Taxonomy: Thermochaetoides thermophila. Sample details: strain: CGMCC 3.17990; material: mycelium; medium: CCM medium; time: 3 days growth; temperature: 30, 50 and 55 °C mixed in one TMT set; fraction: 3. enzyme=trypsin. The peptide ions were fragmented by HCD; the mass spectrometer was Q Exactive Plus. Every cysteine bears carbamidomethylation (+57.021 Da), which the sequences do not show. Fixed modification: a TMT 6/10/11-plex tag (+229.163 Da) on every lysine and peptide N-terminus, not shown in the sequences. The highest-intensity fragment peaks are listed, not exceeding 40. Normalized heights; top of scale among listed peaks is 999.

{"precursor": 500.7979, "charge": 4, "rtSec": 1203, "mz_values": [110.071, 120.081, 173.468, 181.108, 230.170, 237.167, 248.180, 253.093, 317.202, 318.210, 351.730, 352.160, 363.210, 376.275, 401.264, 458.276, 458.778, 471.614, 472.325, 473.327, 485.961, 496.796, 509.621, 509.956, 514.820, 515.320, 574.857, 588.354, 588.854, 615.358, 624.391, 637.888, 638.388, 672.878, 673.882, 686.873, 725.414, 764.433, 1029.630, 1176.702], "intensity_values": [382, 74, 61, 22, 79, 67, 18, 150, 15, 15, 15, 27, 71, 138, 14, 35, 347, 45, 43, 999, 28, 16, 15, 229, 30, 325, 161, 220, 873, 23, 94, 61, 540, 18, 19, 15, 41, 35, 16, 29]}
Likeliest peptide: DKVDLFVHDPK
Estimated confidence: 0.99
Modified residues: only the fixed ones | Molecular formula: C84[13C]12H153N18[15N]3O24 | Precursor mass error: -4.3 ppm | Explained intensity: 88% | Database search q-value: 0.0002 | Protein match: Putative 40S ribosomal protein (CTHT_0018890, G0S2Y0) | Position in protein: 550-560 | Protein's organism: Chaetomium thermophilum | Residues the ladder does not order: D1-K2
Interpreted peaks:
mz,ion
376.275,y1
473.327,y2
237.167,y2(2+)
588.354,y3
725.414,y4
363.210,y4(2+)
351.730,b2(2+)
401.264,b3(2+)
458.778,b4(2+)
1029.630,b5
515.320,b5(2+)
1176.702,b6
588.854,b6(2+)
638.388,b7(2+)
471.614,b8(3+)
764.433,b9(2+)
509.956,b9(3+)
317.202,a1
253.093,int. HD
352.160,int. VHD
110.071,Imm-H
120.081,Imm-F
230.170,tag ion